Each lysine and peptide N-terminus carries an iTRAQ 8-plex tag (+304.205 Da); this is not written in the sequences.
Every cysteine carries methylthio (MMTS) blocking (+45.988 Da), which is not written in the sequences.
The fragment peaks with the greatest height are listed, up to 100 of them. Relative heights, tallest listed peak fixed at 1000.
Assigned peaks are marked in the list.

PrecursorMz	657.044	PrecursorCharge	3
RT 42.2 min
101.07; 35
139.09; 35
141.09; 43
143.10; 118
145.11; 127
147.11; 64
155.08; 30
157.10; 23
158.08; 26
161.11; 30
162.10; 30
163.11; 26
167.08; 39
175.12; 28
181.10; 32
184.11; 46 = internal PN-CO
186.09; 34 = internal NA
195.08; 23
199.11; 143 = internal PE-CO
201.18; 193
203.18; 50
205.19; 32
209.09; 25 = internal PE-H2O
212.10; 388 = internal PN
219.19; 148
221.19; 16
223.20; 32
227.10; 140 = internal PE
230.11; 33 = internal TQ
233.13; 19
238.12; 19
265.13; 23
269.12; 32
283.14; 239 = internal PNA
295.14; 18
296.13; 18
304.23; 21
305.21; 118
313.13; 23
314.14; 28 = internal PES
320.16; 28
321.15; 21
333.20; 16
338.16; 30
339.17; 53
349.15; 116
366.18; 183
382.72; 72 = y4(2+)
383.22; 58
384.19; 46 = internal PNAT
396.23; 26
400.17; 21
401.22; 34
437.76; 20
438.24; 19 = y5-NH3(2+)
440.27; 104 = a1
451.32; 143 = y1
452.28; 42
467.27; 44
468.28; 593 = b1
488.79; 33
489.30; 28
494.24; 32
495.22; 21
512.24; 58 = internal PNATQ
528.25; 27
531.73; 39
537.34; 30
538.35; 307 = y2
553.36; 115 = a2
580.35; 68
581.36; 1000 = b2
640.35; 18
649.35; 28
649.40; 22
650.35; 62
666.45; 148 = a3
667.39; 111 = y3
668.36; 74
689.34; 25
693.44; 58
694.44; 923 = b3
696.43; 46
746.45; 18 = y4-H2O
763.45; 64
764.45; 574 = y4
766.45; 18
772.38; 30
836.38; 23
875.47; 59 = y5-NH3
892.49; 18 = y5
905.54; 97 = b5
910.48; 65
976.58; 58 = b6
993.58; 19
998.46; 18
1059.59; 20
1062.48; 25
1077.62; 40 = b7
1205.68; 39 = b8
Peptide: YLIPNATQPESK (99%)
Molecular formula: C75[13C]14H145N21[15N]2O26 | Share of listed intensity explained: 65% | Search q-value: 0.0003 | From protein: 14-3-3 protein beta/alpha (YWHAB, P31946) | Taxon: Homo sapiens | Stretches of unproven order: P4-N5

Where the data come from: Taxonomy: Homo sapiens. Sample conditions: strain: Calu-3; material: cells. Enzyme used for proteolysis: trypsin. Instrument: TripleTOF 5600.